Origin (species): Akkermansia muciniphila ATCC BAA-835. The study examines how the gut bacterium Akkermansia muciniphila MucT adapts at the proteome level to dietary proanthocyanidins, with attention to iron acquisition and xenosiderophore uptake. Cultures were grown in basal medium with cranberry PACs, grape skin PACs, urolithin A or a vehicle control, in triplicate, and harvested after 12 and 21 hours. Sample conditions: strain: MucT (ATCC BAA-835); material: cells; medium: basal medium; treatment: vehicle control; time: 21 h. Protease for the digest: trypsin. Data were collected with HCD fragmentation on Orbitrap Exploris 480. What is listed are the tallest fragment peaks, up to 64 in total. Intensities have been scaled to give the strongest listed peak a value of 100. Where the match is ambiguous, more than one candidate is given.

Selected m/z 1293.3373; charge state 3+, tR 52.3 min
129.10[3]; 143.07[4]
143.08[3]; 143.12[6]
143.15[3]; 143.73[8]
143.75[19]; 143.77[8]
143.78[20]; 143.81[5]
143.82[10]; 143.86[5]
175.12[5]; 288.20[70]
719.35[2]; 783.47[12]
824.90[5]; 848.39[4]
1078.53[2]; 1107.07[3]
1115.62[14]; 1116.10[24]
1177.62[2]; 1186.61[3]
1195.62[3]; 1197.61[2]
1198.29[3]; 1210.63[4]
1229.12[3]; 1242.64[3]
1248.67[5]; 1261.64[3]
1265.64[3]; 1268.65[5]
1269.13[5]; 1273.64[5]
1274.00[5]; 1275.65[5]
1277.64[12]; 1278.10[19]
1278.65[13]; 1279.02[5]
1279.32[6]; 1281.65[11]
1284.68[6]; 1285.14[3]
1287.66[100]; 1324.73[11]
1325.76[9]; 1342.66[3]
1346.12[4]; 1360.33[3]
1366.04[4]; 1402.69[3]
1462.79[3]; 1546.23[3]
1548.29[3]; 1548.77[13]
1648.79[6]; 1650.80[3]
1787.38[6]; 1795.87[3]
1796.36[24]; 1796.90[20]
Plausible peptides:
1) HIGPQGEERREMLDSLGYRTLDELIADIVPADIR (0.60)
2) anything else (0.40)
Fragment annotation: 175.12 is y1; 288.20 is y2; 783.47 is y7; 1324.73 is y12; 1115.62 is y20^2; 719.35 is b7; 848.39 is b8; 1648.79 is b14; 824.90 is b14^2; 1277.64 is b22^2; 1548.29 is b27^2; 1795.87 is b32^2; 1402.69 is b12-H2O; 1269.13 is b22-NH3^2; 1787.38 is b32-NH3^2; 1287.66 is precursor-NH3^3